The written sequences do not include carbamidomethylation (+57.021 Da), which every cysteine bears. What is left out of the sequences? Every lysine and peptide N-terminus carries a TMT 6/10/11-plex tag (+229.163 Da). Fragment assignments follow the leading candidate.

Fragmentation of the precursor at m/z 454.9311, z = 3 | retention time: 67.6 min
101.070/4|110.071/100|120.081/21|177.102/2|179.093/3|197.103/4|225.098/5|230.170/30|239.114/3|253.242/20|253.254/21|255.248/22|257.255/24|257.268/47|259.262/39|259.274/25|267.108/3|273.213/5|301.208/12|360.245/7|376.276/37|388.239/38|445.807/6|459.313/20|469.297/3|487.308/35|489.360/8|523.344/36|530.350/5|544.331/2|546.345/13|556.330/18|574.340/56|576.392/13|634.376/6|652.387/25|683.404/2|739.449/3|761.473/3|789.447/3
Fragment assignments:
110.071 imm. H
120.081 imm. F
197.103 SH-CO internal
225.098 SH internal
230.170 cleaved tag
239.114 HE-CO internal
267.108 HE internal
273.213 a1
301.208 b1
360.245 a2
376.276 y1
388.239 b2
459.313 a3
469.297 b3-H2O
487.308 b3
523.344 y2
546.345 a4
556.330 b4-H2O
574.340 b4
634.376 y3-H2O
652.387 y3
789.447 y4
Sequences that fit:
#1 ASVSHEFK: 99%
Formula: C56[13C]8H101N13[15N]2O17 | Calculated mass: 1361.7709 Da | Share of listed intensity explained: 66% | Cleavages seen: 7 of 7 | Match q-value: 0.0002 | From protein: VWFD domain-containing protein (MGAL_10B092382A, A0A8B6HNF8) | Protein's organism: Mytilus galloprovincialis | Measured neutral mass: 1361.771 Da | Residues whose order the peaks leave open: none

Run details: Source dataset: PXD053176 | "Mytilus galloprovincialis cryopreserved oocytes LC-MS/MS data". Organism of origin: Mytilus galloprovincialis. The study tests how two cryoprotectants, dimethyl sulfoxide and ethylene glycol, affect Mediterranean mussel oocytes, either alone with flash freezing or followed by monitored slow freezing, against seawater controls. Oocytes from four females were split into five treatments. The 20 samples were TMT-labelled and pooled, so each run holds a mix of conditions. Experimental condition: material: oocytes; multiplexed conditions: seawater control, DMSO 1.5 M, ethylene glycol 1.5 M, each cryoprotectant with flash freezing or monitored slow freezing; fraction: 5. Protein cleavage by trypsin. Instrument used: LTQ Orbitrap Elite.